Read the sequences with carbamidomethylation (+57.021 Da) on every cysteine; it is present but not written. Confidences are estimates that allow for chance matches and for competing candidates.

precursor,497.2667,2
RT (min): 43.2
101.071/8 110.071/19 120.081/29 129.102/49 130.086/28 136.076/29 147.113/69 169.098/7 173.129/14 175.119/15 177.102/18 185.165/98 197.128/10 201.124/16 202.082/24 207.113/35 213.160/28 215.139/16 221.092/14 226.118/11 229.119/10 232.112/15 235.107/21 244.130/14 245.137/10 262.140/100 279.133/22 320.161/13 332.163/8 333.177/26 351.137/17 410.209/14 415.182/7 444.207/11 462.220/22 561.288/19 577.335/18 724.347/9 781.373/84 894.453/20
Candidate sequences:
- VLGYVEADK, probability 0.99
Modified residues: none | Elemental formula: C45H72N10O15 | Calculated mass: 992.5179 Da | Error: +1.0 ppm | Intensity explained: 67% | Backbone bonds with an ion: 8 of 8 | From protein: Signal-transducing adaptor protein 2 (STAP2, Q9UGK3) | Protein positions: 253-261 | Order not shown by the fragments: none
Fragment annotation:
101.071/8(unknown) 110.071/19(unknown) 120.081/29(unknown) 129.102/49(y1-18) 130.086/28(y1-17) 136.076/29(imm Y) 147.113/69(y1) 169.098/7(unknown) 173.129/14(unknown) 175.119/15(unknown) 177.102/18(unknown) 185.165/98(a2) 197.128/10(unknown) 201.124/16(internal VE-28) 202.082/24(unknown) 207.113/35(unknown) 213.160/28(b2) 215.139/16(unknown) 221.092/14(internal GY) 226.118/11(unknown) 229.119/10(internal VE) 232.112/15(unknown) 235.107/21(unknown) 244.130/14(y2-18) 245.137/10(unknown) 262.140/100(y2) 279.133/22(unknown) 320.161/13(internal GYV) 332.163/8(unknown) 333.177/26(y3) 351.137/17(unknown) 410.209/14(unknown) 415.182/7(internal VEAD) 444.207/11(y4-18) 462.220/22(y4) 561.288/19(y5) 577.335/18(unknown) 724.347/9(y6) 781.373/84(y7) 894.453/20(y8)

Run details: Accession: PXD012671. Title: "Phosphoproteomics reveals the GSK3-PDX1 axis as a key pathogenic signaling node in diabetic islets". The study's record names Homo sapiens and Mus musculus. The sample: material: pancreatic islets. Cleavage enzyme: trypsin. Instrument and fragmentation method: Q Exactive, HCD.